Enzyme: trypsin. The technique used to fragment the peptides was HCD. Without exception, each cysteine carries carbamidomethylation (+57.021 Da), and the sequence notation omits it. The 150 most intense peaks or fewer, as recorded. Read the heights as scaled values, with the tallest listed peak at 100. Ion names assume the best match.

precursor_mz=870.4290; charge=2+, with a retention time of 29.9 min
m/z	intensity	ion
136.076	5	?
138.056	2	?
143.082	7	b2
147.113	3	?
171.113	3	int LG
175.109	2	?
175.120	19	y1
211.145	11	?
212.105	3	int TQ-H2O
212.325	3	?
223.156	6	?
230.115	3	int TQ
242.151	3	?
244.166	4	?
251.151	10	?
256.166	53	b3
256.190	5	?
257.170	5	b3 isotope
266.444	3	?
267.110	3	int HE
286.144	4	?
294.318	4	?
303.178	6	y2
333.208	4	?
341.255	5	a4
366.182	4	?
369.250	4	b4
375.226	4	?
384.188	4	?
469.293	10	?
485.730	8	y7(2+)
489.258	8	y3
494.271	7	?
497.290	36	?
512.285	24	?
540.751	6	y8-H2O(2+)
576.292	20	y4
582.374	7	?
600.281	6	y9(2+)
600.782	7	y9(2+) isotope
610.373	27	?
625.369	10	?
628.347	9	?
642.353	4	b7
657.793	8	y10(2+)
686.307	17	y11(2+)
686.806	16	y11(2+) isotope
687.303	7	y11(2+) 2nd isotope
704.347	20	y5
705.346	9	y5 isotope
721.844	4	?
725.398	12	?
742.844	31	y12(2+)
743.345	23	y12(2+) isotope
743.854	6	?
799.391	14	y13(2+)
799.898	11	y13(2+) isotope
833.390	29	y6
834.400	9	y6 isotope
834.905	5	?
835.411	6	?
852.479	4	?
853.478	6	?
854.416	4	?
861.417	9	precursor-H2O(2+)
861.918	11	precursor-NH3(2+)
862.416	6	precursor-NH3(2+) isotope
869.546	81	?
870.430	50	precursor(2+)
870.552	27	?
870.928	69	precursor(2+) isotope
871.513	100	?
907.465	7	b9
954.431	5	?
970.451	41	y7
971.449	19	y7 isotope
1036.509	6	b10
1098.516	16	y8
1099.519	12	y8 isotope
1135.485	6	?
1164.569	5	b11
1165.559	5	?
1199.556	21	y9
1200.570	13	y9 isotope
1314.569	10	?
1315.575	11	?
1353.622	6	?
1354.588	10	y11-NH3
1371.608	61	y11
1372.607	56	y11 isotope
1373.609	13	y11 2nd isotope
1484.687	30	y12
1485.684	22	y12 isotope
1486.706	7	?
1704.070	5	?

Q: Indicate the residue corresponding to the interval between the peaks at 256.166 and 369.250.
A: Gap: 113.084 | Match: leucine or isoleucine (L/I) | Residue mass: 113.084

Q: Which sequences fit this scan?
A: AAILGDTQHEQSWQR, probability 0.99